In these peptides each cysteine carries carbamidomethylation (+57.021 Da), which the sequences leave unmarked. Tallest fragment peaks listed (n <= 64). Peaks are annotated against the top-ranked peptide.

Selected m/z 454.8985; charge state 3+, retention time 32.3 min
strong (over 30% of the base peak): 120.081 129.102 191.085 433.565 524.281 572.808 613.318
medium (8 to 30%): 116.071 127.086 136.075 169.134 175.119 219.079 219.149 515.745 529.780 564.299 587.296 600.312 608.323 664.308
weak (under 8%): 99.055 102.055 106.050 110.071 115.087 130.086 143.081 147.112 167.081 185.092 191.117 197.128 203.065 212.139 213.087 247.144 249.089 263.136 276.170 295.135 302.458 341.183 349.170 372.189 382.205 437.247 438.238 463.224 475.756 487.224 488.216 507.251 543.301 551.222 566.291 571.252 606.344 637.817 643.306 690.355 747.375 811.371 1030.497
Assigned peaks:
- 175.119: y1 +R
- 437.247: y3 +YV
- 566.291: y4 +E
- 475.756: y7 2+ +RVE
- 524.281: y8 2+ +P
- 572.808: y9 2+ +P
- 382.205: y9 3+
- 608.323: y10 2+ +A
- 219.079: b2 +M(ox)A
- 564.299: y9-NH3 2+
- 191.085: a2
- 433.565: precursor-CH4SO 3+
- 102.055: immonium E
- 136.075: immonium Y
Proposed peptide: M(ox)APPRVEEYVR (confidence 0.99)
Modified residues: oxidation on M1; Observed mass: 1361.674 Da; Order not shown by the fragments: R5-E7, Y9-V10

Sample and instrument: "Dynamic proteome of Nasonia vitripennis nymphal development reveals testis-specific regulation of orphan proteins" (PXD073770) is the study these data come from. The origin of the sample is Nasonia vitripennis. For digestion, trypsin was used. Measured on Q Exactive HF.